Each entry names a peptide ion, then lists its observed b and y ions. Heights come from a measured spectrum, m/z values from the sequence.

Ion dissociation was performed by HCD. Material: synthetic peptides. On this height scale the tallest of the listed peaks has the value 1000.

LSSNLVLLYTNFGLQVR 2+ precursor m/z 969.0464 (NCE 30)
productMz:175.119 h:89 id:y1+, productMz:201.123 h:53 id:b2+, productMz:274.187 h:44 id:y2+, productMz:288.155 h:9 id:b3+, productMz:402.198 h:238 id:b4+,
productMz:402.246 h:58 id:y3+, productMz:515.282 h:182 id:b5+, productMz:572.352 h:125 id:y5+, productMz:614.351 h:169 id:b6+, productMz:719.420 h:95 id:y6+,
productMz:727.435 h:116 id:b7+, productMz:833.463 h:199 id:y7+, productMz:840.519 h:34 id:b8+, productMz:934.510 h:524 id:y8+, productMz:1097.574 h:974 id:y9+,
productMz:1210.658 h:802 id:y10+, productMz:1323.742 h:1000 id:y11+, productMz:1422.810 h:396 id:y12+, productMz:1535.894 h:37 id:y13+

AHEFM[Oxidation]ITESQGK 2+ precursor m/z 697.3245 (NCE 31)
productMz:147.113 h:53 id:y1+, productMz:204.134 h:199 id:y2+, productMz:209.103 h:1000 id:b2+, productMz:332.193 h:63 id:y3+, productMz:338.146 h:534 id:b3+,
productMz:419.225 h:205 id:y4+, productMz:423.694 h:8 id:b7++, productMz:485.214 h:100 id:b4+, productMz:548.267 h:106 id:y5+, productMz:632.250 h:121 id:b5+,
productMz:649.315 h:225 id:y6+, productMz:661.806 h:298 id:y11++, productMz:745.334 h:100 id:b6+, productMz:762.399 h:148 id:y7+, productMz:909.435 h:121 id:y8+,
productMz:975.424 h:73 id:b8+, productMz:1056.503 h:253 id:y9+, productMz:1062.456 h:12 id:b9+, productMz:1185.546 h:331 id:y10+, productMz:1190.515 h:11 id:b10+,
productMz:1247.536 h:13 id:b11+

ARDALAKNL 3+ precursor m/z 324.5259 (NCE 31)
productMz:132.102 h:34 id:y1+, productMz:172.090 h:42 id:b3++, productMz:228.146 h:86 id:b2+, productMz:246.145 h:127 id:y2+, productMz:343.172 h:1000 id:b3+,
productMz:374.240 h:110 id:y3+, productMz:414.210 h:697 id:b4+, productMz:420.738 h:33 id:b8++, productMz:445.277 h:140 id:y4+, productMz:527.294 h:125 id:b5+,
productMz:598.331 h:83 id:b6+, productMz:726.426 h:71 id:b7+

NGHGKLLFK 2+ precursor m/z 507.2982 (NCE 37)
productMz:147.113 h:1000 id:y1+, productMz:294.181 h:521 id:y2+, productMz:304.169 h:70 id:b6++, productMz:309.131 h:166 id:b3+, productMz:366.152 h:60 id:b4+,
productMz:407.265 h:103 id:y3+, productMz:421.766 h:379 id:y7++, productMz:450.277 h:135 id:y8++, productMz:494.247 h:72 id:b5+, productMz:520.349 h:80 id:y4+,
productMz:607.331 h:152 id:b6+, productMz:705.466 h:400 id:y6+, productMz:720.415 h:123 id:b7+

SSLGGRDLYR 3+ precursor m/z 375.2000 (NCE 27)
productMz:175.071 h:104 id:b2+, productMz:175.119 h:80 id:y1+, productMz:338.182 h:21 id:y2+, productMz:390.212 h:47 id:y6++, productMz:418.722 h:867 id:y7++,
productMz:451.266 h:56 id:y3+, productMz:475.264 h:1000 id:y8++, productMz:518.780 h:402 id:y9++, productMz:566.293 h:27 id:y4+

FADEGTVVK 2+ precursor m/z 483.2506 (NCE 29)
productMz:147.113 h:77 id:y1+, productMz:219.113 h:338 id:b2+, productMz:246.181 h:105 id:y2+, productMz:334.140 h:85 id:b3+, productMz:345.250 h:53 id:y3+,
productMz:374.198 h:3 id:y7++, productMz:409.716 h:2 id:y8++, productMz:446.297 h:21 id:y4+, productMz:463.182 h:11 id:b4+, productMz:503.319 h:176 id:y5+,
productMz:621.251 h:5 id:b6+, productMz:632.361 h:203 id:y6+, productMz:720.320 h:5 id:b7+, productMz:747.388 h:1000 id:y7+, productMz:818.425 h:524 id:y8+

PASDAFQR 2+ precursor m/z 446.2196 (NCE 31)
productMz:169.097 h:423 id:b2+, productMz:175.119 h:219 id:y1+, productMz:256.129 h:76 id:b3+, productMz:303.178 h:63 id:y2+, productMz:371.156 h:37 id:b4+,
productMz:450.246 h:98 id:y3+, productMz:521.283 h:339 id:y4+, productMz:636.310 h:183 id:y5+, productMz:723.342 h:1000 id:y6+, productMz:794.379 h:872 id:y7+